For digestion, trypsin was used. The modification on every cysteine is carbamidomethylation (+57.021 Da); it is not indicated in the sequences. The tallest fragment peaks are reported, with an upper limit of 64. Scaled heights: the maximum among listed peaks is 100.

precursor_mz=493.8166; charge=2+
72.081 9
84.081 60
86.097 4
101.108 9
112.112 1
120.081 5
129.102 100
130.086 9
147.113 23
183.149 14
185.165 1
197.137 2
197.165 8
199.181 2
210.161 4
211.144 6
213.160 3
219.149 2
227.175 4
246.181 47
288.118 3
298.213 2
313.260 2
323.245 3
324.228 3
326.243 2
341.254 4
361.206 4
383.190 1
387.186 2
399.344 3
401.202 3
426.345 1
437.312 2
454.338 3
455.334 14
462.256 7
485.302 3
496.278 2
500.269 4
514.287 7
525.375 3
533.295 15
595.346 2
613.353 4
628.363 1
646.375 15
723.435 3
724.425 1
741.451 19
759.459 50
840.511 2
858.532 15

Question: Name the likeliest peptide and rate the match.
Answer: KVLLATDVK [confident]

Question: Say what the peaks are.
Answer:
- y1-18, 129.102
- K-17 immonium, 84.081
- y7, 759.459
- y2, 246.181
- y1, 147.113
- b7, 741.451
- y6, 646.375
- y8, 858.532
- y5, 533.295
- V immonium, 72.081
- a1, 101.108
- y1-17, 130.086
- y4, 462.256
- b2-17, 211.144
- int. LL, 227.175
- b2-18, 210.161
- y3, 361.206
- b3, 341.254
- L/I immonium, 86.097
- int. ATD, 288.118
- int. LATD, 401.202
- b3-18, 323.245
- precursor-17^2, 485.302
- b5, 525.375
- b4, 454.338
- b3-17, 324.228
- b7-18, 723.435
- int. VL, 213.160
- int. LLA, 298.213
- b8, 840.511
- a3, 313.260
- int. ATDV, 387.186
- b4-17, 437.312
- int. VLL, 326.243
- int. LL-28, 199.181
- y6-18, 628.363
- b7-17, 724.425
- a4, 426.345
- int. VL-28, 185.165

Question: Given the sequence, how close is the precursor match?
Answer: With a calculated m/z of 493.8159, the error comes to +1.5 ppm.

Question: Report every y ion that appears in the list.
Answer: y1, y2, y3, y4, y5, y6, y7 and y8.